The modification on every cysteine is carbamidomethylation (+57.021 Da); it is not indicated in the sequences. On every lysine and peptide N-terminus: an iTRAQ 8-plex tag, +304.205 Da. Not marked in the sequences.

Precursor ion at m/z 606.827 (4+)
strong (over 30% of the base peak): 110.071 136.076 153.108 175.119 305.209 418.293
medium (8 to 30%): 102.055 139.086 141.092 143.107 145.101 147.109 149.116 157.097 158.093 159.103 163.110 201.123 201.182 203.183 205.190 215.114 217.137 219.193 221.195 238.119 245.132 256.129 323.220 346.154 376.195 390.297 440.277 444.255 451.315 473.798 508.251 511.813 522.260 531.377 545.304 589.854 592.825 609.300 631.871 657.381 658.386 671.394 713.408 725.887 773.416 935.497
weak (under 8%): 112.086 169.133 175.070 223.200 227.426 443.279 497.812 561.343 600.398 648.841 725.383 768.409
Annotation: immonium R-NH3 112.086; immonium Y 136.076; y1-NH3 158.093; y1 175.119; whole tag 305.209; a1 390.297; b1 418.293; y4-CH4SO 444.255; y4 508.251; b2 531.377; y5-CH4SO 545.304; b3-H2O 600.398; y5 609.300; y6-CH4SO 658.386; y7-CH4SO 773.416; b6 935.497
Candidate: ILSSDDYGKDLTSVM[+15.9949]R
Confidence in the match: fairly high, 90%
Theoretical neutral mass: 2423.2827 Da
Matched intensity: 39%
Cleavages seen: 6 of 15
Protein match: Spectrin beta chain (SPTBN1, A0A8C2XT25)

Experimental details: Derived from Capra hircus. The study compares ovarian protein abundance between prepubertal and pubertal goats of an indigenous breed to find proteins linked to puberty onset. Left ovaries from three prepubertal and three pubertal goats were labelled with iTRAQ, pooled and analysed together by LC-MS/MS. The sample: strain: Anhui white goat; material: ovary; itraq mix: prepubertal and pubertal ovaries. enzyme=trypsin. The mass spectrometer used for acquisition was Q Exactive HF.